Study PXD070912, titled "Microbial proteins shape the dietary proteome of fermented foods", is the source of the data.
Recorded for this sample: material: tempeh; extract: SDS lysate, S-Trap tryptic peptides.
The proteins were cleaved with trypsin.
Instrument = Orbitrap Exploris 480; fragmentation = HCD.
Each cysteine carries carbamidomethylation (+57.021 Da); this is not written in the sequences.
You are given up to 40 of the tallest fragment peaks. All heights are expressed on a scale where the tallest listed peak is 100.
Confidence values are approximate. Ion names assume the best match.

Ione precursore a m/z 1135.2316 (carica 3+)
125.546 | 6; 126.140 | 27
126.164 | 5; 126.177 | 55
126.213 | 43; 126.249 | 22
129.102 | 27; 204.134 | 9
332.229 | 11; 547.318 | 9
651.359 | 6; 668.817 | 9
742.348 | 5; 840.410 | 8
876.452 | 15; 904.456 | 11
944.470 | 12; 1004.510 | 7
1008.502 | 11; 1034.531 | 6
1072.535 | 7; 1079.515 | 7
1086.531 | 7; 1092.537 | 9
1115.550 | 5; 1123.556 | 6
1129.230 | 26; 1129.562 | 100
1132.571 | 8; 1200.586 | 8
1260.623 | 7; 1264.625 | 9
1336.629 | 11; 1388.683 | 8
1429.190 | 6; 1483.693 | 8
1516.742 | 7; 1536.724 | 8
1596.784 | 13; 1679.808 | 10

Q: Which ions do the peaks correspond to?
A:
129.102 y1-18
204.134 y2
332.229 y3
547.318 y5
651.359 b5
668.817 b11^2
742.348 b12^2
840.410 y15^2
876.452 y9
904.456 y16^2
944.470 b15^2
1004.510 y10
1008.502 b16^2
1034.531 y18^2
1072.535 b17^2
1079.515 b9
1115.550 y11-17
1129.230 p-18^3
1129.562 p-17^3
1132.571 y11
1200.586 b19^2
1260.623 y12
1264.625 b20^2
1336.629 b11
1388.683 y13
1429.190 b24^2
1483.693 b12
1516.742 y14
1536.724 b26^2
1596.784 b13
1679.808 y15

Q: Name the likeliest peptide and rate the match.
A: RFYLAGNQEQEFLKYQQQQQGGSQSQKGK
Probability correct: 99%

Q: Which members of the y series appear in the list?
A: y2, y3, y5, y9, y10, y11, y12, y13, y14, y15, y16 and y18.

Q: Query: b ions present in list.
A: b5, b9, b11, b12, b13, b15, b16, b17, b19, b20, b24 and b26.